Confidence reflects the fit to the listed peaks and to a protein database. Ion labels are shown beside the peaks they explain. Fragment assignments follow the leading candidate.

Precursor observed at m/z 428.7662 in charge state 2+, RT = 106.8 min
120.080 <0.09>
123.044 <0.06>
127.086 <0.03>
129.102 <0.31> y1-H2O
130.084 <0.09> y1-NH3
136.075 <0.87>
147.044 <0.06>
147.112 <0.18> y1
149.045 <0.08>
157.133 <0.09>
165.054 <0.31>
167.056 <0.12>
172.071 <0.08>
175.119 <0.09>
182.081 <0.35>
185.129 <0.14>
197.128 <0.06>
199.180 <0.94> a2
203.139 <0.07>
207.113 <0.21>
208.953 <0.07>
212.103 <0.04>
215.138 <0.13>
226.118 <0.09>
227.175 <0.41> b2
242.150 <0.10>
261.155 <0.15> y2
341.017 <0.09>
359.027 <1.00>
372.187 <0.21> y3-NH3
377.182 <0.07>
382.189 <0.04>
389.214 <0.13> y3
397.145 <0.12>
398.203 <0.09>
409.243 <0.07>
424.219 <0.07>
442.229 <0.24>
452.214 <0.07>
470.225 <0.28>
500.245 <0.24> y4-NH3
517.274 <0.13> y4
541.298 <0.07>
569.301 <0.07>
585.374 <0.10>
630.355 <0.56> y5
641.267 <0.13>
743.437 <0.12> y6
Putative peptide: LLIQQNK (98%)
Molecular formula: C38H69N11O11
Calculated monoisotopic mass: 855.5178 Da
Precursor mass error: +0.1 ppm
Intensity explained: 38%
Bonds covered: 6 of 6
Residues whose order the peaks leave open: none

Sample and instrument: Taxon: Homo sapiens. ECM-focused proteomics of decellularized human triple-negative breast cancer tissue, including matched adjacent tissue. The proteins underwent trypsin digestion. MS/MS acquired on Q Exactive.